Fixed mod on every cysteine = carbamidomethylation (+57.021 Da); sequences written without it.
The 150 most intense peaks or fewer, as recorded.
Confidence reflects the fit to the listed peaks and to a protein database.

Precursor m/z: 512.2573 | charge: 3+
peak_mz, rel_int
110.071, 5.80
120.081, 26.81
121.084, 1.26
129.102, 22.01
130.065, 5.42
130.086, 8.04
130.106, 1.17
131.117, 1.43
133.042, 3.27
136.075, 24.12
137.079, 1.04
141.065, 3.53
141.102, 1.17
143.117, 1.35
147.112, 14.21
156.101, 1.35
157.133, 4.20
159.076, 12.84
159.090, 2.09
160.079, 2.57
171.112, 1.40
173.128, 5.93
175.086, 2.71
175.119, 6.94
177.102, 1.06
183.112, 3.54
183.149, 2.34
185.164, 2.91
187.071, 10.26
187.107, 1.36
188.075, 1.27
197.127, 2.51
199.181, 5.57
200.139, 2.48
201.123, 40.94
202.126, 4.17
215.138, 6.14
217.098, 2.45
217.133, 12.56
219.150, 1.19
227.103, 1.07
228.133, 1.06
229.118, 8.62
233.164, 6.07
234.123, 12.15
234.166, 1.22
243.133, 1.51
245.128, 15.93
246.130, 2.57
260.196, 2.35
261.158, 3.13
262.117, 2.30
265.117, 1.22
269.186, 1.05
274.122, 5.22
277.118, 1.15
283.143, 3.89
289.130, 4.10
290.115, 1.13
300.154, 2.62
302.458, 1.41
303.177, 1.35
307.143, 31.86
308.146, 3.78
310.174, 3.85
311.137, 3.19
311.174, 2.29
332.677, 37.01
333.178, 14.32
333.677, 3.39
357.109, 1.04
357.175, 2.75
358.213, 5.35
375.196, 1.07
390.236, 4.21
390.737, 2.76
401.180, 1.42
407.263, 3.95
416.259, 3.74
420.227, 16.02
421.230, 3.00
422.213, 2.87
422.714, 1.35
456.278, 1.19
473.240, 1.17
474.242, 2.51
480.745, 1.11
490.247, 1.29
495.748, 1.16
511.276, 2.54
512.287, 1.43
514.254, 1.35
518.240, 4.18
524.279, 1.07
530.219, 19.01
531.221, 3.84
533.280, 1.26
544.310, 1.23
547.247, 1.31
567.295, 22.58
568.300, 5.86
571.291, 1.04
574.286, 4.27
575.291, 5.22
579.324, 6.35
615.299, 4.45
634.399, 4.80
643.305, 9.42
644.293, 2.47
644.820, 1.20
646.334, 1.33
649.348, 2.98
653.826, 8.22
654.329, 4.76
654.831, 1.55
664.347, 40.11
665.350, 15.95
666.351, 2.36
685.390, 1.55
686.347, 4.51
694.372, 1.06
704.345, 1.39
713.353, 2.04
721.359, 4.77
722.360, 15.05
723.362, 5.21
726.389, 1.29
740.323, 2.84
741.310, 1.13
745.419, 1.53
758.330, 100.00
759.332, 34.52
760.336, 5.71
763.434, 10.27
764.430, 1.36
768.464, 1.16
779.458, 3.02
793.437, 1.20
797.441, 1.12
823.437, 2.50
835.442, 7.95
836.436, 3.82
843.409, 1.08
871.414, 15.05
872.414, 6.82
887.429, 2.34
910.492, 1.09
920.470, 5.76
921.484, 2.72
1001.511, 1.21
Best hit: DIEREDIPFICK
Reliability: 99%
Other possibilities: none
Modified residues: only the fixed ones; Elemental formula: C67H107N17O22S; Monoisotopic mass: 1533.7497 Da; Matched intensity: 66%; Backbone bonds with an ion: 8 of 11; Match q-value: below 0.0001; Protein: T-complex protein 1 subunit delta (100118805, A0A7M7G3I7); Protein positions: 318-329; Observed mass: 1533.750 Da
What each peak is: 147.112 y1, 307.143 y2, 420.227 y3, 567.295 y4, 664.347 y5, 332.677 y5++, 653.826 y10++, 229.118 b2, 643.305 b5, 758.330 b6, 871.414 b7, 129.102 y1-H2O, 130.086 y1-NH3, 289.130 y2-H2O, 290.115 y2-NH3, 644.820 y10-H2O++, 740.323 b6-H2O, 741.310 b6-NH3, 201.123 a2, 215.138 int IE-CO, 217.133 int PF-CO, 233.164 int FI-CO, 243.133 int IE, 245.128 int PF, 261.158 int FI, 274.122 int IC, 358.213 int IPF, 401.180 int RED, 473.240 int DIPF, 518.240 int PFIC, 530.219 int ERED, 120.081 imm F, 133.042 imm C(cam), 121.084 imm F 13C, 130.106 y1-H2O 13C, 202.126 a2 13C, 234.166 int FI-CO 13C, 246.130 int PF 13C, 308.146 y2 13C, 333.178 y5++ 13C, 333.677 y5++ 13C2, 421.230 y3 13C, 531.221 int ERED 13C, 568.300 y4 13C, 654.329 y10++ 13C, 654.831 y10++ 13C2, 665.350 y5 13C, 666.351 y5 13C2, 759.332 b6 13C, 760.336 b6 13C2, 872.414 b7 13C

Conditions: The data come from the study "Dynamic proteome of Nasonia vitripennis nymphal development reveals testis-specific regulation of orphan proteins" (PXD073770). The material is from Nasonia vitripennis. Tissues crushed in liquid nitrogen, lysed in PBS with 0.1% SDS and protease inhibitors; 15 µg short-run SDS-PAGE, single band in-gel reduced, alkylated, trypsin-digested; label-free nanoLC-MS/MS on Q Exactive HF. Proteins were subjected to digestion with trypsin. Instrument of acquisition: Q Exactive HF.